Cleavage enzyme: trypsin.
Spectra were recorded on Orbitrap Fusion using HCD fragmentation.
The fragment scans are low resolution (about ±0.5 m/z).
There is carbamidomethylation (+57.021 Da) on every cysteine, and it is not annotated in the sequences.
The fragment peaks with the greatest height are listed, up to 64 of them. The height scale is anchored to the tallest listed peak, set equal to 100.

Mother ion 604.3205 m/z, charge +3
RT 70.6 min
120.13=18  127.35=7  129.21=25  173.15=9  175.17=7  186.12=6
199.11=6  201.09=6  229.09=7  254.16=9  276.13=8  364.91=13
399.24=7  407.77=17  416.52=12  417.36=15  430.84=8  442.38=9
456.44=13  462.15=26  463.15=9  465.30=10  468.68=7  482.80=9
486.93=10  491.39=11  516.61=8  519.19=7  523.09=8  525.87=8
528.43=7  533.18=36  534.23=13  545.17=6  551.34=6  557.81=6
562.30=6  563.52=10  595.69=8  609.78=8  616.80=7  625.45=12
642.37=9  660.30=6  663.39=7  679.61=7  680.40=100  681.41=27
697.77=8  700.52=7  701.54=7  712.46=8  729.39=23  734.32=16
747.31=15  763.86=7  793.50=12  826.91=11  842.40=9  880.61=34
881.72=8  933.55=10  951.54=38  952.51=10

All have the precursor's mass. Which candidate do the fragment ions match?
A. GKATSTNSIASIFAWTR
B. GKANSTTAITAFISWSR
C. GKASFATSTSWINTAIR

Option A. Number of matched b and y ions: 13 for A, 4 for B and 8 for C.

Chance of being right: 0.99
Labelled peaks:
* 120.13 = imm F
* 129.21 = b3^2
* 175.17 = y1
* 186.12 = b2
* 229.09 = a3
* 276.13 = y2
* 430.84 = b9^2
* 462.15 = y3
* 463.15 = y3+i
* 528.43 = b6-H2O
* 533.18 = y4 or y9^2
* 642.37 = b7-H2O
* 660.30 = b7
* 663.39 = y5-NH3
* 680.40 = y5
* 681.41 = y5+i
* 729.39 = b8-H2O
* 747.31 = b8
* 793.50 = y6
* 880.61 = y7
* 881.72 = y7+i
* 951.54 = y8
* 952.51 = y8+i